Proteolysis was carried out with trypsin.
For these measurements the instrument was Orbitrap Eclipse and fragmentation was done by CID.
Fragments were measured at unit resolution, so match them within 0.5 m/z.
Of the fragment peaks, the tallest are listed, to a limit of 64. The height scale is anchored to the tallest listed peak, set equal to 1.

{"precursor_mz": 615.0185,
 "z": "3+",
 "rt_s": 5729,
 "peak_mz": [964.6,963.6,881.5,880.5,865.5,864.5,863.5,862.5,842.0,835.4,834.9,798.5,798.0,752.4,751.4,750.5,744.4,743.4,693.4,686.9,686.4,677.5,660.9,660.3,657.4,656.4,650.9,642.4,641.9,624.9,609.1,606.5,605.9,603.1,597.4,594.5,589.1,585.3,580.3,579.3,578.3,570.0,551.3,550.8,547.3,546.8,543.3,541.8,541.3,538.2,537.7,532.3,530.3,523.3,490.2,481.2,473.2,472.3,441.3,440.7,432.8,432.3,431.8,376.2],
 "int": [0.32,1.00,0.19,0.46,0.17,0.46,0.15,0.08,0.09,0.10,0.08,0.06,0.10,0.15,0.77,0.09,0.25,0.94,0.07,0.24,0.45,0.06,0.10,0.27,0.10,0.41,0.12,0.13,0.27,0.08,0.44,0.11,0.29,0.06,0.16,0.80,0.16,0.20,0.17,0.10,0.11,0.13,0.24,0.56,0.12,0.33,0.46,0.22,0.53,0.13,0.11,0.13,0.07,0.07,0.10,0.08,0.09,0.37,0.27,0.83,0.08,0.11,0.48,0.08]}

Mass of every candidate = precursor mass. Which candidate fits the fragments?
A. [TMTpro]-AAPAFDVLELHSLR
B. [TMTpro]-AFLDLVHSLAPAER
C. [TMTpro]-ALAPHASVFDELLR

Final answer: B, [TMTpro]-AFLDLVHSLAPAER. b and y ion matches: 3 for A, 19 for B and 9 for C.

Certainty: 0.99
Peak identities:
b6: 963.6
y7: 743.4
y8²⁺: 440.7
b8²⁺: 594.5
b4: 751.4
b7²⁺: 550.8
y8: 880.5
y5: 543.3
b5: 864.5
b10²⁺: 686.4
precursor-H2O³⁺: 609.1
y6: 656.4
y4: 472.3
y10²⁺: 546.8
b6 isotope: 964.6
b9-H2O²⁺: 641.9
y7 isotope: 744.4
b8-H2O²⁺: 585.3
y8 isotope: 881.5
b5 isotope: 865.5
b4 isotope: 752.4
y8-NH3: 863.5
b9²⁺: 650.9
y6 isotope: 657.4
y9²⁺ or y13³⁺: 490.2
y12²⁺: 660.9
y4 isotope: 473.2
b1: 376.2
y9-H2O²⁺: 481.2
y8-H2O: 862.5
b13²⁺: 834.9
b2: 523.3
b10-H2O²⁺: 677.5